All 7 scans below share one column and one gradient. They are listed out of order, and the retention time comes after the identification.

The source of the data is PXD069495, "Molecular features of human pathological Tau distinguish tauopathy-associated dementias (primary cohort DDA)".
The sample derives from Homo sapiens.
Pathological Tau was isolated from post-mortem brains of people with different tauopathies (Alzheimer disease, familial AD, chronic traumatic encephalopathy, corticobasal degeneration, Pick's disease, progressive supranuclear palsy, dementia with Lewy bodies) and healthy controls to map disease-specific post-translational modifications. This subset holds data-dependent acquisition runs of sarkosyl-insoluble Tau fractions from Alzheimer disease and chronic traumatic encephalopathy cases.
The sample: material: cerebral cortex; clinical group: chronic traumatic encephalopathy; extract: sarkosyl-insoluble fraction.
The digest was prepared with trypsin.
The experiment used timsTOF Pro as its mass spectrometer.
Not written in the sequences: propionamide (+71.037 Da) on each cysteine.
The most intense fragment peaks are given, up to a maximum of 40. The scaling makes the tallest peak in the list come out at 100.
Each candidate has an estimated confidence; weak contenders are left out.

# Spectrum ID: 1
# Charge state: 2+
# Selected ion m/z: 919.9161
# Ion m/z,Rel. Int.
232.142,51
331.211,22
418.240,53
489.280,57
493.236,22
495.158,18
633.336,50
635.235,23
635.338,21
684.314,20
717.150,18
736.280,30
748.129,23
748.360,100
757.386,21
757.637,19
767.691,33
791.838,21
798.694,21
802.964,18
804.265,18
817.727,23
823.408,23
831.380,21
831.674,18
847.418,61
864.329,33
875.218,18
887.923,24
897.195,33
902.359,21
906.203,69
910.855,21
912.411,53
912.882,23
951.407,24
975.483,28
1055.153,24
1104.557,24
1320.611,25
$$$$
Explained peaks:
y2 +GR 232.142
y3 +V 331.211
y4 +S 418.240
y5 +A 489.280
y7 +GS 633.336
y8 +D 748.360
y9 +V 847.418
y10 +Q 975.483
b6 635.235
b7 +T 736.280
b8 +Q 864.329
Peptide matches:
* VSAM(+15.99)DN(+0.98)TQQVDGSASVGR - 90%
RT (min): 27.2

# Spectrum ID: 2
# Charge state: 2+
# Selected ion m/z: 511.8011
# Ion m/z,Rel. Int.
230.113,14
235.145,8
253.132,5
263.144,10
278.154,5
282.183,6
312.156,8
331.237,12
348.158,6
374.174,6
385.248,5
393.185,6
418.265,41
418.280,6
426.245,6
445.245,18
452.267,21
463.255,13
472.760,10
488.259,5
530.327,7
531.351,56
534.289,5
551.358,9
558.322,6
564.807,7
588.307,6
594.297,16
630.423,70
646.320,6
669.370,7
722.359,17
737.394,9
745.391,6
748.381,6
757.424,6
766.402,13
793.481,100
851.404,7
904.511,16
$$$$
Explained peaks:
y3 +LAK 331.237
y4 +S 418.265
y5 +L 531.351
y6 +V 630.423
y7 +Y 793.481
b2 +TQ 230.113
y8-NH3 904.511
y8-H2O^2+ 452.267
b5-NH3 588.307
int. YVLS 463.255
Peptide matches:
* TQYVLSLAK - 99%
RT (min): 45.8

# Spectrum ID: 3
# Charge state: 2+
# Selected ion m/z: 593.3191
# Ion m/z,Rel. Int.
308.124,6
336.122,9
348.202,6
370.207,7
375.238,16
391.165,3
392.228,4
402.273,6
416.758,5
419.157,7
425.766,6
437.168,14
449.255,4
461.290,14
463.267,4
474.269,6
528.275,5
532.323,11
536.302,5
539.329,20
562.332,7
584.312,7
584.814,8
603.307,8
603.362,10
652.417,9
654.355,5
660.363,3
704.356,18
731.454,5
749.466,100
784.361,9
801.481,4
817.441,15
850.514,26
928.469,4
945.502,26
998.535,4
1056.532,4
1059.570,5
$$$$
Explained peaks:
y4 402.273
y5 +H 539.329
y6 +L 652.417
y7 +P 749.466
y7^2+ 375.238
y8 +T 850.514
y8^2+ 425.766
b3 +N(+0.98)GY 336.122
b4 +T 437.168
b7 +PLH 784.361
y8-H2O^2+ 416.758
b4-H2O 419.157
a3 308.124
prec-H2O^2+ 584.312
prec-NH3^2+ 584.814
int. PLH 348.202
int. TPLH 449.255
int. PLHI 461.290
int. PLHIA 532.323
int. PLHIAA 603.362
Peptide matches:
* N(+0.98)GYTPLHIAAK - 90%
RT (min): 38.2

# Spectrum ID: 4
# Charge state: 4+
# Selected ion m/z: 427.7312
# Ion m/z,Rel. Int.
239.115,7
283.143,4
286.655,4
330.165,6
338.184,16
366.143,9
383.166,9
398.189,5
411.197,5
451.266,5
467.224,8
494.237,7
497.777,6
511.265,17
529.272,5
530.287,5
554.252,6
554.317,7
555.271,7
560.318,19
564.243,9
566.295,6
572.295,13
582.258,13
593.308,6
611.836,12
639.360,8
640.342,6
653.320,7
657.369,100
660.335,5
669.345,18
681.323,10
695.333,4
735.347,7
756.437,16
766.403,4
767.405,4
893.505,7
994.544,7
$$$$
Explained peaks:
y6 560.318
y7 +P 657.369
y8 +V 756.437
y9 +H 893.505
y10 +T 994.544
y10^2+ 497.777
y11^2+ +I 554.317
y12^2+ +N(+0.98) 611.836
y13^2+ +D 669.345
b14^2+ 660.335
y7-NH3 640.342
b11-NH3^2+ 566.295
int. TH 239.115
int. N(+0.98)IT 330.165
int. THV 338.184
int. PGGGN 383.166
int. ITHV 451.266
int. N(+0.98)ITH 467.224
int. PGGGNK 511.265
Peptide matches:
* IGSLDN(+0.98)ITHVPGGGNKK - 98%
RT (min): 39.8

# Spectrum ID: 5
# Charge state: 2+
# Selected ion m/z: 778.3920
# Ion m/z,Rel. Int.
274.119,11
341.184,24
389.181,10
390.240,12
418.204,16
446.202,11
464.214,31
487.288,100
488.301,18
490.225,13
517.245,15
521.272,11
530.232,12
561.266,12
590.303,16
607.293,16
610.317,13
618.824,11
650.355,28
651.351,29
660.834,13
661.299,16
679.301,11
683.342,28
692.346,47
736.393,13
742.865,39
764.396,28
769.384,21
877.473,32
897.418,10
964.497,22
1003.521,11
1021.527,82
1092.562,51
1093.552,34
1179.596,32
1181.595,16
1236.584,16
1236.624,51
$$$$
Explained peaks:
y3 +DKK 390.240
y4 +P 487.288
y5 +Y 650.355
y6 +N 764.396
y7 +I 877.473
y8 +S 964.497
y9 +G 1021.527
y10 +A 1092.562
y11 +S 1179.596
y11^2+ 590.303
y12 +G 1236.624
y12^2+ 618.824
y13^2+ +F 692.346
y14^2+ +T 742.865
b5 464.214
b8 +AGS 679.301
y9-H2O 1003.521
y13-H2O^2+ 683.342
b5-H2O 446.202
b6-H2O 517.245
b8-H2O 661.299
prec-H2O^2+ 769.384
Peptide matches:
* ATFGSAGSINYPDKK - 99%
RT (min): 33.1

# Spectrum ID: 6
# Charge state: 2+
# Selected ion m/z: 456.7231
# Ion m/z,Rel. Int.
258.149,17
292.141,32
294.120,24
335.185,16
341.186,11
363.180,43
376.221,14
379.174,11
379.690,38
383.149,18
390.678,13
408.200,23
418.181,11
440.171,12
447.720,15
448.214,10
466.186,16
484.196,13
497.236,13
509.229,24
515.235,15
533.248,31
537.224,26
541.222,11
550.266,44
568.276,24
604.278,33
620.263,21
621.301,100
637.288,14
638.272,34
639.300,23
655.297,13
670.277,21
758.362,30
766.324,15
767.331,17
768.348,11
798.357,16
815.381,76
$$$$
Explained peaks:
y3 +TQK 376.221
y4 +C 550.266
y5 +A 621.301
y6 +H 758.362
y6^2+ 379.690
y7 +G 815.381
y7^2+ 408.200
b3 +PGH 292.141
b4 +A 363.180
b5 +C 537.224
b6 +T 638.272
b7 +Q 766.324
y2-NH3 258.149
y4-NH3 533.248
y5-NH3 604.278
y7-NH3 798.357
b6-H2O 620.263
a4 335.185
a5 509.229
prec-H2O^2+ 447.720
prec-NH3^2+ 448.214
int. HAC 383.149
int. GHAC 440.171
int. HACT 484.196
Peptide matches:
* PGHACTQK - 99%
RT (min): 3.0

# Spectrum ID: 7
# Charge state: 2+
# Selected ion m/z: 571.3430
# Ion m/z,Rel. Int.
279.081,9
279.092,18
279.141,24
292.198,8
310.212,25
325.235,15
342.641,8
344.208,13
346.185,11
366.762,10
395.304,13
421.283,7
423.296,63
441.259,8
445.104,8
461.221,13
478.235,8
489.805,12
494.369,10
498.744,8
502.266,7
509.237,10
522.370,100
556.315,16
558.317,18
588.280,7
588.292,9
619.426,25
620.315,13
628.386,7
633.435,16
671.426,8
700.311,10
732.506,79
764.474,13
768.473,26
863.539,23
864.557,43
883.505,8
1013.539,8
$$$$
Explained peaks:
y2 +M(+15.99)L 279.141
y5 +PIM 620.315
b3 +VPI 310.212
b4 +I 423.296
b5 +V 522.370
b6 +P 619.426
b7 +I 732.506
b8 +M 863.539
y5-CH4SO 556.315
y7-CH4SO 768.473
b3-H2O 292.198
a4 395.304
a5 494.369
int. PIIVPI 633.435
Peptide matches:
* VPIIVPIMM(+15.99)L - 95%
RT (min): 100.8